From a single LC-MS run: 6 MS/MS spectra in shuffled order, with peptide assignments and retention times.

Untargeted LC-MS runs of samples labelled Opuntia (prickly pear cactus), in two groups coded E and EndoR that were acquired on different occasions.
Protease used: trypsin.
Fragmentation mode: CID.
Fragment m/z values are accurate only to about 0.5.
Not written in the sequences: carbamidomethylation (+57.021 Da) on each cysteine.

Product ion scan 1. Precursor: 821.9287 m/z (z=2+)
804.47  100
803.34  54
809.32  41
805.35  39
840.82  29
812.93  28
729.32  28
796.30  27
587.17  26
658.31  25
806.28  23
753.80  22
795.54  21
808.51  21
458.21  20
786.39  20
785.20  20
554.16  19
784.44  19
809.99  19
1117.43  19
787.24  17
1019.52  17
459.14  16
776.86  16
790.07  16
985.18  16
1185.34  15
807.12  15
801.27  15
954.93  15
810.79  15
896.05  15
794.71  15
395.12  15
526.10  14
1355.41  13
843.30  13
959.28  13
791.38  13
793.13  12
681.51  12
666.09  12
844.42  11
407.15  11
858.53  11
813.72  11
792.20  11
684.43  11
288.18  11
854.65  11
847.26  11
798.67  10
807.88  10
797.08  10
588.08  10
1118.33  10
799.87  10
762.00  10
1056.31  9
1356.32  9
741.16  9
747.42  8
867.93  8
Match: [Gln->pyro-Glu]-QAVLMSATEAAEGLLR
Probability: 99%
Interpreted peaks:
  288.18 y2 +LR
  458.21 y4 +GL
  587.17 y5 +E
  658.31 y6 +A
  729.32 y7 +A
  959.28 y9 +TE
  1117.43 y11 +SA
  395.12 b4
  526.10 b5 +M
  785.20 b8 +SAT
  1056.31 b11 +EAA
  1185.34 b12 +E
  1355.41 b14 +GL
  812.93 parent-H2O^2
  588.08 y5+i
  1118.33 y11+i
  1356.32 b14+i
tR = 93.4 min

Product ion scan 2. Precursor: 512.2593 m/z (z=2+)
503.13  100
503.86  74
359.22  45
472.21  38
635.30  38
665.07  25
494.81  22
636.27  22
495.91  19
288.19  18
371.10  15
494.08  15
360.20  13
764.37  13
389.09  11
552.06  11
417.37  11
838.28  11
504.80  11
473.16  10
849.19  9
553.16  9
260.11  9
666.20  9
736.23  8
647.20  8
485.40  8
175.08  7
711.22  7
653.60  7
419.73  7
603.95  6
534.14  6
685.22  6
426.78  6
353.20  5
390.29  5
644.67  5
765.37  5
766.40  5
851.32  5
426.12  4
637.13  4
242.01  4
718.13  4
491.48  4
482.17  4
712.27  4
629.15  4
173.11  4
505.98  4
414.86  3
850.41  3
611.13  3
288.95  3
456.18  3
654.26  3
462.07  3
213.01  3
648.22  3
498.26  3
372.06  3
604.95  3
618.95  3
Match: DGSEYIALR
Probability: 99%
Interpreted peaks:
  175.08 y1 +R
  288.19 y2 +L
  359.22 y3 +A
  472.21 y4 +I
  635.30 y5 +Y
  764.37 y6 +E
  851.32 y7 +S
  173.11 b2 +DG
  260.11 b3 +S
  389.09 b4 +E
  552.06 b5 +Y
  665.07 b6 +I
  736.23 b7 +A
  849.19 b8 +L
  417.37 y7-H2O^2
  242.01 b3-H2O
  371.10 b4-H2O
  534.14 b5-H2O
  647.20 b6-H2O
  718.13 b7-H2O
  503.13 parent-H2O^2
  360.20 y3+i
  372.06 b4-H2O+i
  473.16 y4+i
  648.22 b6-H2O+i
  666.20 b6+i
  765.37 y6+i
tR = 39.8 min

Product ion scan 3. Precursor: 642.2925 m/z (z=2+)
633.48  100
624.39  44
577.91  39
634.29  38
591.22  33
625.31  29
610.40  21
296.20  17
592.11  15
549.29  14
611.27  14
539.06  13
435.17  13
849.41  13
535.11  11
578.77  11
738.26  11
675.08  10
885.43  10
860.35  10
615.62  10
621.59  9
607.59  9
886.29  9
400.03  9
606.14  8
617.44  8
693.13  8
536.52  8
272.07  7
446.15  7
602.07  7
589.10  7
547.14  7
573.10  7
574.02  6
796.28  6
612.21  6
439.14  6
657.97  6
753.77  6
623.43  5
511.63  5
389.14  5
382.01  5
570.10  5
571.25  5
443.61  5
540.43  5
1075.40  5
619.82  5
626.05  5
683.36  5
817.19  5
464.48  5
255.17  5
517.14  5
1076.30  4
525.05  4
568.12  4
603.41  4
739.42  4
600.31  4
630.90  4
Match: EGGYGGGDRYPR
Probability: 99%
Interpreted peaks:
  272.07 y2 +PR
  435.17 y3 +Y
  591.22 y4 +R
  549.29 y10^2
  693.13 b8
  849.41 b9 +R
  860.35 y8-NH3
  389.14 b4-H2O
  446.15 b5-H2O
  675.08 b8-H2O
  577.91 y11^2 or b7
  633.48 parent-H2O^2
  592.11 y4+i
tR = 20.4 min

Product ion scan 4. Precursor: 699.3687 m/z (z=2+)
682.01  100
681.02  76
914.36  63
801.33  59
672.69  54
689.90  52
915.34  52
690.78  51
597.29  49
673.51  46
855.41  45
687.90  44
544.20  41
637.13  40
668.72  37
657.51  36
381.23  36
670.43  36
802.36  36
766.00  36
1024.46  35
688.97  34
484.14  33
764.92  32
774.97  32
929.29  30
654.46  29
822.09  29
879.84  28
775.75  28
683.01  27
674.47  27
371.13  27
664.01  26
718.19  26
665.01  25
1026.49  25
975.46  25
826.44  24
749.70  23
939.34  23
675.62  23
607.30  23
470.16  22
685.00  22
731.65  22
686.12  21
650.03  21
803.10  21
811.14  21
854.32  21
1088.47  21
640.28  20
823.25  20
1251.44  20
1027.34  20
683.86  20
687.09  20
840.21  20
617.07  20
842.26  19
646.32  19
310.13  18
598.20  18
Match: ALDALLQEYAYK
Probability: 99%
Interpreted peaks:
  310.13 y2 +YK
  381.23 y3 +A
  544.20 y4 +Y
  801.33 y6 +QE
  914.36 y7 +L
  607.30 y10^2 +DAL
  664.01 y11^2 +L
  371.13 b4
  484.14 b5 +L
  597.29 b6 +L
  854.32 b8 +QE
  1088.47 b10 +YA
  1251.44 b11 +Y
  826.44 a8
  598.20 b6+i
  802.36 y6+i
tR = 64.7 min

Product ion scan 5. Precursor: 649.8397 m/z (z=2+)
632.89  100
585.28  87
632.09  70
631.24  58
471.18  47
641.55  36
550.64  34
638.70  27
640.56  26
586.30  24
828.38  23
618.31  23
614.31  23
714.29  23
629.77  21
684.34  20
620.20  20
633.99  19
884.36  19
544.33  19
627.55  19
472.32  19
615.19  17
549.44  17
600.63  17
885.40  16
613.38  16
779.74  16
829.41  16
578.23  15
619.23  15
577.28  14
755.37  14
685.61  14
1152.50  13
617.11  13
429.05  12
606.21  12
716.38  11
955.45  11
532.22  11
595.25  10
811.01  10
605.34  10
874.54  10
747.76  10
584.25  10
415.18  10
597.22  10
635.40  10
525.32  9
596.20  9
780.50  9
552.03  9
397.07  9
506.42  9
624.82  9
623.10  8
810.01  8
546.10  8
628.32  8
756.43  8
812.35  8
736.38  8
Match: SGGAAAEAVNPQVK
Probability: 99%
Interpreted peaks:
  471.18 y4
  585.28 y5 +N
  684.34 y6 +V
  755.37 y7 +A
  884.36 y8 +E
  955.45 y9 +A
  549.44 y11^2 +AA
  415.18 b6
  714.29 b9 +EAV
  828.38 b10 +N
  1152.50 b13 +PQV
  397.07 b6-H2O
  597.22 b8-H2O
  472.32 y4+i
  586.30 y5+i
  756.43 y7+i
  829.41 b10+i
tR = 24.2 min

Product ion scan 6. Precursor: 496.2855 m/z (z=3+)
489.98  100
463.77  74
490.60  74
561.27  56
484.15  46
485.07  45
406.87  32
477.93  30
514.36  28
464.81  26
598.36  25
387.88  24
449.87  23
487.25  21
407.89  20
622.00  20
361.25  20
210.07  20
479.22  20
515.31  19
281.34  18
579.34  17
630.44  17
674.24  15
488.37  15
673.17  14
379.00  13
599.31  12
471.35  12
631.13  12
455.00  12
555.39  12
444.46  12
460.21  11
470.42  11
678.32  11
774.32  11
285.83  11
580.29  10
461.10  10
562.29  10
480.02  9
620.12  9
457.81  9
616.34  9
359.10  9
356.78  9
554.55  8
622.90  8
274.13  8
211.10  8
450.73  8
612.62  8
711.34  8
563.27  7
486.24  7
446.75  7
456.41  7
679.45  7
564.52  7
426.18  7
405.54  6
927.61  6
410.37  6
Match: KVPLCNTLTVSVR
Probability: 99%
Interpreted peaks:
  274.13 y2 +VR
  361.25 y3 +S
  460.21 y4 +V
  561.27 y5 +T
  281.34 y5^2
  674.24 y6 +L
  630.44 y11^2
  598.36 b5
  356.78 b6^2 +N
  406.87 b7^2 +T
  463.77 b8^2 +L
  514.36 b9^2 +T
  210.07 b2-H2O
  410.37 a4
  490.60 parent-H2O^3
  562.29 y5+i
  599.31 b5+i
tR = 39.4 min